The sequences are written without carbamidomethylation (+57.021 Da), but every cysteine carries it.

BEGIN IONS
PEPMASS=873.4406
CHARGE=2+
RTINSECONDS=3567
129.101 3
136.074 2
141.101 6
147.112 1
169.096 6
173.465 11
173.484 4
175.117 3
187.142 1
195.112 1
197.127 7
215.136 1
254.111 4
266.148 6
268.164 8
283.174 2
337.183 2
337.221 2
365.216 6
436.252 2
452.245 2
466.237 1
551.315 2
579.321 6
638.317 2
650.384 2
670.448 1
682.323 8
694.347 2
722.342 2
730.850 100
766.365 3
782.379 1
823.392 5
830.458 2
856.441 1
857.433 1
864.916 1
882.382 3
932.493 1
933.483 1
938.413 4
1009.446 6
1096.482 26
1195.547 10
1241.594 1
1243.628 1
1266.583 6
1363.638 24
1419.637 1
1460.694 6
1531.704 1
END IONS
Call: LTAPPAVSADEDIQYR (0.99)
Formula: C76H120N20O27; Calculated monoisotopic mass: 1744.8632 Da; Intensity explained: 85%; Bonds covered: 13 of 15; Neutral mass: 1744.867 Da; Order not fixed by the main ion series: L1-T2, Q14-Y15
Peak labels: 175.117 (y1), 466.237 (y3), 579.321 (y4), 694.347 (y5), 823.392 (y6), 938.413 (y7), 1009.446 (y8), 1096.482 (y9), 1195.547 (y10), 1266.583 (y11), 1363.638 (y12), 682.323 (y12++), 1460.694 (y13), 730.850 (y13++), 766.365 (y14++), 215.136 (b2), 551.315 (b6), 650.384 (b7), 722.342 (y13-NH3++), 197.127 (b2-H2O), 268.164 (b3-H2O), 365.216 (b4-H2O), 187.142 (a2), 864.916 (precursor-NH3++), 141.101 (int. AP-CO), 169.096 (int. AP), 195.112 (int. PP), 266.148 (int. APP), 337.183 (int. APPA), 452.245 (int. PPAVS), 136.074 (imm. Y)

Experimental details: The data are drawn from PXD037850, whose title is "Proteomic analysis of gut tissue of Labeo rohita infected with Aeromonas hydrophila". The sample material stems from Labeo rohita. Conditions of this sample: material: intestine tissue; treatment: vehicle (PBS injection); time: 48 hours post infection. For digestion, trypsin was used. Note that the data were acquired on Orbitrap Fusion with HCD fragmentation.